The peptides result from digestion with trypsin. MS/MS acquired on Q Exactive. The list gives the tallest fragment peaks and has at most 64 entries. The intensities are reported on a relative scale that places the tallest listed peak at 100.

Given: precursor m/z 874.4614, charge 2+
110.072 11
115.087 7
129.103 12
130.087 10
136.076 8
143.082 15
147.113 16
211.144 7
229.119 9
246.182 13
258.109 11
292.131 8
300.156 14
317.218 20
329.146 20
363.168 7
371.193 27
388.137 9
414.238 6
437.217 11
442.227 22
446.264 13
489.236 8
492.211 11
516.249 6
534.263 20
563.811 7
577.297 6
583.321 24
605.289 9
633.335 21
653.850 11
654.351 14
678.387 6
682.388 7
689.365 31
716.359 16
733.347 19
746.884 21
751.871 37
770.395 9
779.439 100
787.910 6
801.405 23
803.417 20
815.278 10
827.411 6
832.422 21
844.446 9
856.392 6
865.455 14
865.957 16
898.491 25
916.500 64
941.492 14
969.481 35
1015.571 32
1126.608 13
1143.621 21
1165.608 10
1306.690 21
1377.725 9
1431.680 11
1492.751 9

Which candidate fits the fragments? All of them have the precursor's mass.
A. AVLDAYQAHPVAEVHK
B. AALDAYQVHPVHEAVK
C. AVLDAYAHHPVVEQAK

B

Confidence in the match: firm, 99%
Annotated peaks: 110.072 [immonium H], 115.087 [a2], 129.103 [y1-H2O], 130.087 [y1-NH3], 136.076 [immonium Y], 143.082 [b2], 147.113 [y1], 229.119 [internal-LD], 246.182 [y2], 292.131 [internal-YQ], 300.156 [internal-ALD], 317.218 [y3], 363.168 [internal-AYQ], 371.193 [b4], 414.238 [a5], 437.217 [internal-VHEA], 442.227 [b5], 446.264 [y4], 534.263 [internal-PVHEA], 563.811 [y10-NH3^2], 577.297 [a6], 583.321 [y5], 605.289 [b6], 633.335 [internal-PVHEAV], 653.850 [y11^2], 654.351 [y11^2 M+1], 682.388 [y6], 689.365 [y12^2], 716.359 [b13^2], 733.347 [b7], 746.884 [y13^2], 751.871 [b14^2], 779.439 [y7], 801.405 [b15^2], 803.417 [y14^2], 832.422 [b8], 865.455 [precursor-H2O^2], 865.957 [precursor-NH3^2], 898.491 [y8-H2O], 916.500 [y8], 969.481 [b9], 1015.571 [y9], 1126.608 [y10-NH3], 1143.621 [y10], 1165.608 [b11], 1306.690 [y11], 1377.725 [y12], 1431.680 [b13], 1492.751 [y13]